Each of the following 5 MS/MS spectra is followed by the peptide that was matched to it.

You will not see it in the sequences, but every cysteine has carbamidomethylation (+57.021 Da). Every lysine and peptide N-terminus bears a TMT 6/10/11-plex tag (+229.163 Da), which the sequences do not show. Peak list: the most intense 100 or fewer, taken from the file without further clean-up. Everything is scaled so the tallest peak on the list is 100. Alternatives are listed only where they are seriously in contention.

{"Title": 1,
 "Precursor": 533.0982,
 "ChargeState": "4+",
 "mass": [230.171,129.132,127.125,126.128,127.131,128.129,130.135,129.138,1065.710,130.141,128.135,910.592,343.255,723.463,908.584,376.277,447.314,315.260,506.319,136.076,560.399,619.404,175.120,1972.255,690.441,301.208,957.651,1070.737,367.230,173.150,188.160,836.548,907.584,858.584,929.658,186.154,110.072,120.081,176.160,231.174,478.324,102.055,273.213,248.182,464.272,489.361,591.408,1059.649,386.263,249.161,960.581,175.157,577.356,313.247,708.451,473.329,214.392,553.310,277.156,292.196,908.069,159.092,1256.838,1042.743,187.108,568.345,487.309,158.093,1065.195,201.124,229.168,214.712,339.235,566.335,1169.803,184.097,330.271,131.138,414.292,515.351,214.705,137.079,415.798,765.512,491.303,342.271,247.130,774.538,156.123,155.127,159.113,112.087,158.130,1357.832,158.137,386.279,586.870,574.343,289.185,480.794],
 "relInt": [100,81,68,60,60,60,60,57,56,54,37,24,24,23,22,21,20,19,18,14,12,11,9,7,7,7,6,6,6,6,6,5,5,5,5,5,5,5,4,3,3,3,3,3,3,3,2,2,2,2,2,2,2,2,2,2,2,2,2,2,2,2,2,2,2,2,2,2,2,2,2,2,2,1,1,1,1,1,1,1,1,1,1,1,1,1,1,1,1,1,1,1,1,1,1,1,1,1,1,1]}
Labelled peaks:
| m/z | ion |
|---|---|
| 112.087 | imm R-NH3 |
| 126.128 | reporter |
| 127.125 | reporter |
| 127.131 | reporter |
| 128.129 | reporter |
| 128.135 | reporter |
| 129.132 | reporter |
| 129.138 | reporter |
| 130.135 | reporter |
| 130.141 | reporter |
| 131.138 | reporter |
| 158.093 | y(1)-NH3 |
| 175.120 | y(1) |
| 230.171 | cleaved tag |
| 231.174 | cleaved tag 13C |
| 273.213 | a(1) |
| 301.208 | b(1) |
| 386.279 | b(3)++ |
| 414.292 | b(2) |
| 480.794 | y(7)++ |
| 515.351 | y(2)-NH3 |
| 586.870 | y(9)++ |
| 858.584 | b(4) |
| 929.658 | a(5) |
| 957.651 | b(5) |
| 960.581 | y(7) |
| 1042.743 | a(6) |
| 1059.649 | y(8) |
| 1065.195 | precursor++ |
| 1070.737 | b(6) |
| 1169.803 | b(7) |
| 1256.838 | b(8) |
Peptide matches:
  ALKSVLVSAGNVKR | 90%
Mods: only the fixed ones; Error: -1.3 ppm; Source protein: Cytoplasmic dynein 1 heavy chain 1 (DYNC1H1, Q14204); Observed mass: 2128.364 Da

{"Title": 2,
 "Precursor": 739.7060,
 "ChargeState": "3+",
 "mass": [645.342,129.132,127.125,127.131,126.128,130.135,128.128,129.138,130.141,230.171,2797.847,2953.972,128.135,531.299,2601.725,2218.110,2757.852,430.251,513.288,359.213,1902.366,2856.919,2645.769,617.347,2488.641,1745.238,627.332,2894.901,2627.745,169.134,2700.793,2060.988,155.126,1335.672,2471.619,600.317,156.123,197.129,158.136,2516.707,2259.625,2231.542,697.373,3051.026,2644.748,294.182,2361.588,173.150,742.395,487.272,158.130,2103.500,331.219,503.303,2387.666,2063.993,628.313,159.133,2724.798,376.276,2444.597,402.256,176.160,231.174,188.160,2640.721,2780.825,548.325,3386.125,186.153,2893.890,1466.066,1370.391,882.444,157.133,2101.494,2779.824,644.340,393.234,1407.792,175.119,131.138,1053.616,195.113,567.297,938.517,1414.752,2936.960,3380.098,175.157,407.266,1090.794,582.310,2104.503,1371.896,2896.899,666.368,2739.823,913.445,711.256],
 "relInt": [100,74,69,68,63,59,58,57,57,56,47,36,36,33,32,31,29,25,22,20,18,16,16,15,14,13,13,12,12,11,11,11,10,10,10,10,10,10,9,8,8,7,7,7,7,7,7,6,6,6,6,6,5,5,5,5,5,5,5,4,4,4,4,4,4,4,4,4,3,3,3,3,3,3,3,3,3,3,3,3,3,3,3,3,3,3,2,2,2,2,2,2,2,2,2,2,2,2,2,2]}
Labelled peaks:
| m/z | ion |
|---|---|
| 126.128 | reporter |
| 127.125 | reporter |
| 127.131 | reporter |
| 128.128 | reporter |
| 128.135 | reporter |
| 129.132 | reporter |
| 129.138 | reporter |
| 130.135 | reporter |
| 130.141 | reporter |
| 131.138 | reporter |
| 175.119 | y(1) |
| 230.171 | cleaved tag |
| 231.174 | cleaved tag 13C |
| 393.234 | b(1) |
| 567.297 | b(3) |
| 666.368 | b(4) |
| 711.256 | y(5) |
| 882.444 | b(6) |
| 1335.672 | y(9) |
| 1407.792 | b(9) |
Peptide matches:
  YSSVSEPAKVSECCR | 90%
Mods: only the fixed ones; Error: -0.4 ppm; Source protein: Phospholipase A-2-activating protein (PLAA, Q9Y263); Observed mass: 2216.096 Da

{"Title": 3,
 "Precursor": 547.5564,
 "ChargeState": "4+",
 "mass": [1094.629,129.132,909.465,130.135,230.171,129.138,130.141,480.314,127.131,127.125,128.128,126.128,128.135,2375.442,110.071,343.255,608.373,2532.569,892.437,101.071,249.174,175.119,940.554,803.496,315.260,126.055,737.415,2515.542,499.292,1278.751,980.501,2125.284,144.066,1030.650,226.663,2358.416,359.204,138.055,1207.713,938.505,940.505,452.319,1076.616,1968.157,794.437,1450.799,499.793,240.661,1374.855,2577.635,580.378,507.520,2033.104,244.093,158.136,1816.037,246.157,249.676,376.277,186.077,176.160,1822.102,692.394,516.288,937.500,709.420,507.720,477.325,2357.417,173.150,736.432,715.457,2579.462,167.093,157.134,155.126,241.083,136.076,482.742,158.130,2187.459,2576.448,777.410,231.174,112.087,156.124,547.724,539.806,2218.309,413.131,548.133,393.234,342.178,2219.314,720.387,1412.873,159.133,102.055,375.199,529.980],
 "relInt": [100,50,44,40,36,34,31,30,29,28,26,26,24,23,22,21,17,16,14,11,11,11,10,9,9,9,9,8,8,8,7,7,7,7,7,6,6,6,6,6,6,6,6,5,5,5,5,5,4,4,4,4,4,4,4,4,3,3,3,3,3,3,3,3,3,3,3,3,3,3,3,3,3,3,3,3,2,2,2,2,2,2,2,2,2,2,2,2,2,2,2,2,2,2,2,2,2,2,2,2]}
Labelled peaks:
| m/z | ion |
|---|---|
| 101.071 | imm Q |
| 102.055 | imm E |
| 110.071 | imm H |
| 112.087 | imm R-NH3 |
| 126.128 | reporter |
| 127.125 | reporter |
| 127.131 | reporter |
| 128.128 | reporter |
| 128.135 | reporter |
| 129.132 | reporter |
| 129.138 | reporter |
| 130.135 | reporter |
| 130.141 | reporter |
| 175.119 | y(1) |
| 230.171 | cleaved tag |
| 231.174 | cleaved tag 13C |
| 240.661 | b(2)++ |
| 244.093 | GDA internal |
| 315.260 | a(1) |
| 342.178 | y(3)-NH3 |
| 343.255 | b(1) |
| 359.204 | y(3) |
| 452.319 | a(2) |
| 480.314 | b(2) |
| 499.292 | y(7)++ |
| 499.793 | y(7)++ 13C |
| 580.378 | a(3) |
| 608.373 | b(3) |
| 709.420 | a(4) |
| 720.387 | b(4)-NH3 |
| 736.432 | PGHSK internal |
| 737.415 | b(4) |
| 777.410 | b(5)-NH3 |
| 794.437 | b(5) |
| 803.496 | y(5) |
| 892.437 | b(6)-NH3 |
| 909.465 | b(6) |
| 940.554 | y(6) |
| 980.501 | b(7) |
| 1076.616 | y(8)-H2O |
| 1094.629 | y(8) |
| 1207.713 | y(9) |
| 1278.751 | y(10) |
| 1450.799 | y(12) |
Peptide matches:
  IHQEGDALPGHSKPSR | 99%
Mods: only the fixed ones; Error: +0.1 ppm; Source protein: Lysine-rich nucleolar protein 1 (KNOP1, Q1ED39); Observed mass: 2186.196 Da

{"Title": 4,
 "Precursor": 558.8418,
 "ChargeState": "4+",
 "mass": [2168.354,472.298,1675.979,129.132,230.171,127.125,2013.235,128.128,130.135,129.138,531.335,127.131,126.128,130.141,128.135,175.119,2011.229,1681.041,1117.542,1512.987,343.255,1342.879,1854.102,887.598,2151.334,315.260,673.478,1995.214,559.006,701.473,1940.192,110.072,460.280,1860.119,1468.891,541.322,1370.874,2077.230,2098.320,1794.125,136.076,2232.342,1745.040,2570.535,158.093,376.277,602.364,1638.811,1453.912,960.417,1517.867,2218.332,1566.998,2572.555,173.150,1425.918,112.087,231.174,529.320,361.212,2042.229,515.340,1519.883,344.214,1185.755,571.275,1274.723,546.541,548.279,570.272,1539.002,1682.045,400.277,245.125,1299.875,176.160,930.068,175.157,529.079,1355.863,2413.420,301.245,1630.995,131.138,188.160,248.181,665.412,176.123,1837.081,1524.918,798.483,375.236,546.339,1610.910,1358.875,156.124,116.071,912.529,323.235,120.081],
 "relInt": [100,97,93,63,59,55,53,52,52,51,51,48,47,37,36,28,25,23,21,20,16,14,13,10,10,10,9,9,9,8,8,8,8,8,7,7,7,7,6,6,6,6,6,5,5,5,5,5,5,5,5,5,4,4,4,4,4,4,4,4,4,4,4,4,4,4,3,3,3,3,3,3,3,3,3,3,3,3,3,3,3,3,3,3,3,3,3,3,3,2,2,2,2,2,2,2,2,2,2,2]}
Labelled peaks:
| m/z | ion |
|---|---|
| 112.087 | imm R-NH3 |
| 126.128 | reporter |
| 127.125 | reporter |
| 127.131 | reporter |
| 128.128 | reporter |
| 128.135 | reporter |
| 129.132 | reporter |
| 129.138 | reporter |
| 130.135 | reporter |
| 130.141 | reporter |
| 131.138 | reporter |
| 158.093 | y(1)-NH3 |
| 175.119 | y(1) |
| 176.123 | y(1) 13C |
| 230.171 | cleaved tag |
| 231.174 | cleaved tag 13C |
| 245.125 | y(2)-NH3 |
| 344.214 | b(1) |
| 375.236 | y(3) |
| 602.364 | y(5) |
| 673.478 | a(2) |
| 701.473 | b(2) |
| 798.483 | y(7)-CH4SO |
| 912.529 | y(8)-CH4SO |
| 1342.879 | a(6) |
| 1370.874 | b(6) |
| 1453.912 | b(7)-CH4SO |
| 1566.998 | b(8)-CH4SO |
| 1630.995 | b(8) |
| 1681.041 | b(9)-CH4SO |
| 1682.045 | b(9)-CH4SO 13C |
| 1745.040 | b(9) |
| 1794.125 | b(10)-CH4SO |
| 2232.342 | precursor |
Peptide matches:
  NKPTKNM[Oxidation]INIISR | 90%
Mods: oxidation on M7; Error: -0.5 ppm; Source protein: Arginine--tRNA ligase, cytoplasmic (RARS1, P54136); Observed mass: 2231.338 Da

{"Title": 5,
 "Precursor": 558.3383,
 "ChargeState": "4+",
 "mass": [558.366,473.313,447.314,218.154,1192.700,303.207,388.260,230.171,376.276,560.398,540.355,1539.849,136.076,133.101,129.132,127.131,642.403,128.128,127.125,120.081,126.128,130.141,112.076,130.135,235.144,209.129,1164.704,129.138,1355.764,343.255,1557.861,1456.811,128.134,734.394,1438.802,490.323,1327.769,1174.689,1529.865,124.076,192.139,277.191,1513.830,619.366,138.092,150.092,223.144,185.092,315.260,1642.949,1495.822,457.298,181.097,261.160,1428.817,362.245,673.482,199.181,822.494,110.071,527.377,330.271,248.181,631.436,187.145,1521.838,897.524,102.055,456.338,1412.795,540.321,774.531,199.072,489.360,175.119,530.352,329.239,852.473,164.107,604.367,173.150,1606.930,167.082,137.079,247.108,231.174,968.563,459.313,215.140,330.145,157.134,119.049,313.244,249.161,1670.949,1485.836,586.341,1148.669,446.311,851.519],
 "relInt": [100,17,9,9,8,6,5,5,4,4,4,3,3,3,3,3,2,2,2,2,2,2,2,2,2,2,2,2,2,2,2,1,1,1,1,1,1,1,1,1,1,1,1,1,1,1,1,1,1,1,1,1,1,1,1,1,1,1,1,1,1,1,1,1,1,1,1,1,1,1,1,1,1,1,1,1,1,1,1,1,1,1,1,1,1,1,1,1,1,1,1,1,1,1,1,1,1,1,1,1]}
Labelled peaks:
| m/z | ion |
|---|---|
| 102.055 | imm E |
| 120.081 | imm F |
| 126.128 | reporter |
| 127.125 | reporter |
| 127.131 | reporter |
| 128.128 | reporter |
| 128.134 | reporter |
| 129.132 | reporter |
| 129.138 | reporter |
| 130.135 | reporter |
| 130.141 | reporter |
| 136.076 | imm Y |
| 137.079 | imm Y 13C |
| 230.171 | cleaved tag |
| 231.174 | cleaved tag 13C |
| 315.260 | a(1) |
| 343.255 | b(1) |
| 376.276 | y(1) |
| 447.314 | y(2) |
| 490.323 | b(2) |
| 560.398 | y(3) |
| 619.366 | b(3) |
| 673.482 | y(4) |
| 734.394 | b(4) |
| 774.531 | y(5) |
| 1164.704 | a(6) |
| 1174.689 | b(6)-H2O |
| 1192.700 | b(6) |
| 1327.769 | a(7) |
| 1355.764 | b(7) |
| 1428.817 | a(8) |
| 1438.802 | b(8)-H2O |
| 1456.811 | b(8) |
| 1529.865 | a(9) |
| 1539.849 | b(9)-H2O |
| 1557.861 | b(9) |
| 1642.949 | a(10) |
| 1670.949 | b(10) |
Peptide matches:
  LFEDTKYTTLIAK | 99%
Mods: only the fixed ones; Error: +0.5 ppm; Source protein: Testin (TES, Q9UGI8); Observed mass: 2229.324 Da

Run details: The sample derives from Homo sapiens. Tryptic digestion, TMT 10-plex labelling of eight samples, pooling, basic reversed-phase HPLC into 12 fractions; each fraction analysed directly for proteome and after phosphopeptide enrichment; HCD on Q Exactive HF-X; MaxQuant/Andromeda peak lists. Enzyme used for proteolysis: trypsin. Spectra were acquired on Q Exactive HF-X. Multiply charged fragments may be listed at their singly charged m/z, since the data were charge-deconvoluted.